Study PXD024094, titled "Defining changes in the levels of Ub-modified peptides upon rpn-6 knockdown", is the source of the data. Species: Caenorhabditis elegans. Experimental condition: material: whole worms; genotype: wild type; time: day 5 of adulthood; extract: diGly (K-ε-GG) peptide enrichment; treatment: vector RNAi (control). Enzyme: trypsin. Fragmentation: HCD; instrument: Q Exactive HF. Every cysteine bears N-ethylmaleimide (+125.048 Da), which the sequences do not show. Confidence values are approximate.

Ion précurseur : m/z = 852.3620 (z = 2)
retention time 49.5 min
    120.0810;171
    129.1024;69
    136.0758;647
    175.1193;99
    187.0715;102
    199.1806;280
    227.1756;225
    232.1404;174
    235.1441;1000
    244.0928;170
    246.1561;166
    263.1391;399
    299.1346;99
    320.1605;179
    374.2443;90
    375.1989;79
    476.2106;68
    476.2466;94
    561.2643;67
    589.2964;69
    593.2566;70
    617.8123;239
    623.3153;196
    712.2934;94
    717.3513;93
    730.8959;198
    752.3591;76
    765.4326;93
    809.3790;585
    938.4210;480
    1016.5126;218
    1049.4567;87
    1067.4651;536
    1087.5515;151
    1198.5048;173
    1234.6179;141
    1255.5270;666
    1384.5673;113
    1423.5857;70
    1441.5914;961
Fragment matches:
175.12 y1 +R
246.16 y2 +A
375.20 y3 +E
476.25 y4 +T
623.32 y5 +F
752.36 y6 +E
809.38 y7 +G
938.42 y8 +E
1067.47 y9 +E
1198.50 y10 +M
1255.53 y11 +G
1384.57 y12 +E
1441.59 y13 +G
263.14 b2 +YV
320.16 b3 +G
1049.46 y9-18
1423.59 y13-18
712.29 y13-18^2
235.14 a2
187.07 GE internal
244.09 GEG internal
120.08 immonium F
136.08 immonium Y
Candidate: YVGEGMEEGEFTEAR (prob. 99%)
Modifications: none; Formula: C72H106N18O28S; Calculated mass: 1702.7145 Da; Precursor mass error: -2.9 ppm; Observed mass: 1702.709 Da; Specificity: one end was not made by the enzyme